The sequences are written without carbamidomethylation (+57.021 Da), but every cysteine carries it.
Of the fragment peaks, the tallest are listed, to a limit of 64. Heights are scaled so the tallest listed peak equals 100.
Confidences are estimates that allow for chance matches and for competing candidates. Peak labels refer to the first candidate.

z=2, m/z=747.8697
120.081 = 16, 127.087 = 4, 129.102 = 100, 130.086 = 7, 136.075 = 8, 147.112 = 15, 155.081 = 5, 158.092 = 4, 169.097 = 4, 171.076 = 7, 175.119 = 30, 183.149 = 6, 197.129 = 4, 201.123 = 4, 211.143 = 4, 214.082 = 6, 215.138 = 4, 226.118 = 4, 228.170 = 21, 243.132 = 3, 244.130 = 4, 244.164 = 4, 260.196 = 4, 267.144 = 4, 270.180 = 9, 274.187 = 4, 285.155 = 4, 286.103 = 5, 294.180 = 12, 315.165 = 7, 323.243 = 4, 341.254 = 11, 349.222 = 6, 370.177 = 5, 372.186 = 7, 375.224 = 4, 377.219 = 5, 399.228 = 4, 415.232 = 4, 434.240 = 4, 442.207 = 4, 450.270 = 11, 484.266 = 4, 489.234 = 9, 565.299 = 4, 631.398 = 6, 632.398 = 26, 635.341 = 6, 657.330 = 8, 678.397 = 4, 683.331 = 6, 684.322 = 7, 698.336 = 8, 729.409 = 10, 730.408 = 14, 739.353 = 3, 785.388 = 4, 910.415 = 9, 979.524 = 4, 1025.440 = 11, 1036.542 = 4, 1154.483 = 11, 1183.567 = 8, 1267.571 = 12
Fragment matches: 129.102 is y1-18, 228.170 is b2, 120.081 is immonium F, 147.112 is y1, 1267.571 is y11, 294.180 is y2, 450.270 is y4, 1154.483 is y10, 1025.440 is y9, 341.254 is b3, 910.415 is y8, 698.336 is y12(2+), 130.086 is y1-17, 565.299 is y5, 323.243 is b3-18, 211.143 is b2-17, 739.353 is precursor-17(2+)
Proposed sequence: VKIEDSEEN[Deamidated]GVFK
Reliability: 98%
Mods: deamidation on N9 | Molecular formula: C65H103N15O25 | Error: -0.1 ppm | Intensity explained: 46% | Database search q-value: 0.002 | Protein: Integrin-binding sialoprotein (IBSP, P21815) | Residues: 26-38 | Taxon: Homo sapiens | Residues the ladder does not order: S6-E8, G10-V11

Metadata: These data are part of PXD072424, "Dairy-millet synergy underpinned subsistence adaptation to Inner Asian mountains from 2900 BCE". Sample source (organism): Homo sapiens. Dental calculus (5–10 mg) demineralized in 0.5 M EDTA, lysed in SDS/DTT buffer, FASP with urea washes, iodoacetamide alkylation, overnight trypsin digestion, C18 StageTip cleanup; label-free LC-MS/MS on a Q Exactive HF-X. The protease here was trypsin.